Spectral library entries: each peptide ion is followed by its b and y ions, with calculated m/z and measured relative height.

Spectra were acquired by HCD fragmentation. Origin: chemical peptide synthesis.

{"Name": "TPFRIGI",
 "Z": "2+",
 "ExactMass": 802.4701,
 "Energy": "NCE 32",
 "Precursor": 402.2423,
 "ions": [[132.102, 5, "y1"], [189.123, 3, "y2"], [199.108, 5, "b2"], [302.207, 2, "y3"], [351.719, 78, "y6^2"], [458.309, 16, "y4"], [502.277, 4, "b4"], [605.377, 100, "y5"], [615.361, 2, "b5"], [672.383, 2, "b6"], [702.430, 43, "y6"]]}

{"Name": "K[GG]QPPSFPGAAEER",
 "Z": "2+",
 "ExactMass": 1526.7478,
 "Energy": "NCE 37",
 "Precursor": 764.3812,
 "ions": [[175.119, 13, "y1"], [304.162, 15, "y2"], [371.204, 10, "b2"], [438.714, 5, "y8^2"], [530.757, 8, "y10^2"], [579.283, 28, "y11^2"], [632.300, 4, "y6"], [729.353, 51, "y7"], [876.421, 13, "y8"], [963.453, 21, "y9"], [1060.506, 37, "y10"], [1157.559, 100, "y11"]]}

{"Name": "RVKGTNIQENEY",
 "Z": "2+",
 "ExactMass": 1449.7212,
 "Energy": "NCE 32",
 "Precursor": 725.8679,
 "ions": [[182.081, 23, "y1"], [256.177, 24, "b2"], [311.124, 8, "y2"], [328.696, 4, "b6^2"], [384.272, 25, "b3"], [385.238, 12, "b7^2"], [425.167, 11, "y3"], [449.267, 19, "b8^2"], [513.788, 30, "b9^2"], [542.341, 10, "b5"], [570.810, 58, "b10^2"], [635.331, 63, "b11^2"], [656.384, 59, "b6"], [682.268, 7, "y5"], [769.468, 79, "b7"], [897.526, 100, "b8"], [1026.569, 85, "b9"], [1140.612, 28, "b10"], [1195.559, 5, "y10"], [1269.655, 8, "b11"]]}

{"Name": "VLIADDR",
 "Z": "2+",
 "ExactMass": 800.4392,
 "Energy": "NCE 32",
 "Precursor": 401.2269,
 "ions": [[175.119, 27, "y1"], [213.160, 30, "b2"], [290.146, 65, "y2"], [405.173, 11, "y3"], [476.210, 46, "y4"], [589.294, 100, "y5"], [702.378, 22, "y6"]]}

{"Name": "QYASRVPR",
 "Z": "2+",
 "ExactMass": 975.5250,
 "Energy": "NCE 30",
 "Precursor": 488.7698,
 "ions": [[175.119, 100, "y1"], [272.172, 60, "y2"], [292.129, 15, "b2"], [307.690, 13, "y5^2"], [343.209, 14, "y6^2"], [371.240, 39, "y3"], [424.741, 12, "y7^2"], [606.299, 18, "b5"], [685.410, 33, "y6"], [705.368, 11, "b6"], [802.421, 31, "b7"]]}

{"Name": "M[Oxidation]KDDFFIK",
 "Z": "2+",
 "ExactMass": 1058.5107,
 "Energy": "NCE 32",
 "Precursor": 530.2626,
 "ions": [[147.113, 100, "y1"], [260.197, 52, "y2"], [276.138, 18, "b2"], [391.165, 9, "b3"], [400.668, 2, "b6^2"], [407.265, 18, "y3"], [456.745, 13, "y7^2"], [506.192, 17, "b4"], [554.334, 30, "y4"], [653.260, 36, "b5"], [669.361, 26, "y5"], [784.388, 98, "y6"], [800.328, 45, "b6"], [912.483, 19, "y7"], [913.412, 11, "b7"]]}